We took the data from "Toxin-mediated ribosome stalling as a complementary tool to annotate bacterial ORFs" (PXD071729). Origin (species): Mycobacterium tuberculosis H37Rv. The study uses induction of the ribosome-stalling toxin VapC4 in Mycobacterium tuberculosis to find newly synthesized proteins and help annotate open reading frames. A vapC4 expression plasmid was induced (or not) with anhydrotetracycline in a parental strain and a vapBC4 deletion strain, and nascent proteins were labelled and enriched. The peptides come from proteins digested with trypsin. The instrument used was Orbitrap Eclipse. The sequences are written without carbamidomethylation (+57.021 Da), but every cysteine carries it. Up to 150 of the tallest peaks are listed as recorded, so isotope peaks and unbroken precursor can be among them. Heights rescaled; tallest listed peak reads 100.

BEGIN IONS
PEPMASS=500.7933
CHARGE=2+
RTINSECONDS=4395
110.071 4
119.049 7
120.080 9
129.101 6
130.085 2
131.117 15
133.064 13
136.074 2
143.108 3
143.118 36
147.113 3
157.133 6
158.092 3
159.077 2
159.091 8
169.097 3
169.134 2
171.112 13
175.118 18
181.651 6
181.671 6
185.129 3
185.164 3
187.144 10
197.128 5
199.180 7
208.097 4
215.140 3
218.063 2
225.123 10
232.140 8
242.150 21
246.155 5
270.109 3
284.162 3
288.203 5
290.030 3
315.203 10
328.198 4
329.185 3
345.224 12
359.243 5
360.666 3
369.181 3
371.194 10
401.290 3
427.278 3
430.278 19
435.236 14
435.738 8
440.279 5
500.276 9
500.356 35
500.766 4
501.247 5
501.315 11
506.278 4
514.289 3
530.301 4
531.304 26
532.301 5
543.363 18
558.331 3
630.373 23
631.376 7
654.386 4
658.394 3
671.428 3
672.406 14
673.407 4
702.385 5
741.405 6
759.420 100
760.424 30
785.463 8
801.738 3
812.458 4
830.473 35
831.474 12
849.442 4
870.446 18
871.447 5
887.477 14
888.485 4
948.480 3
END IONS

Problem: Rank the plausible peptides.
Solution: GLASEIALAR, probability 0.99

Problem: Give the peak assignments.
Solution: 143.118 is a2+, 158.092 is y1-NH3+, 171.112 is b2+, 175.118 is y1+, 242.150 is b3+, 246.155 is y2+, 328.198 is y6-NH3++, 329.185 is b4+, 359.243 is y3+, 430.278 is y4+, 543.363 is y5+, 654.386 is y6-H2O+, 672.406 is y6+, 673.407 is y6+ M+1, 812.458 is y8-H2O+, 830.473 is y8+, 831.474 is y8+ M+1
Probable co-eluting peptide: LQEVWLGR (2+, m/z 500.78): 232.140 is y2+, 345.224 is y3+, 371.194 is b3+, 531.304 is y4+, 630.373 is y5+, 759.420 is y6+, 887.477 is y7+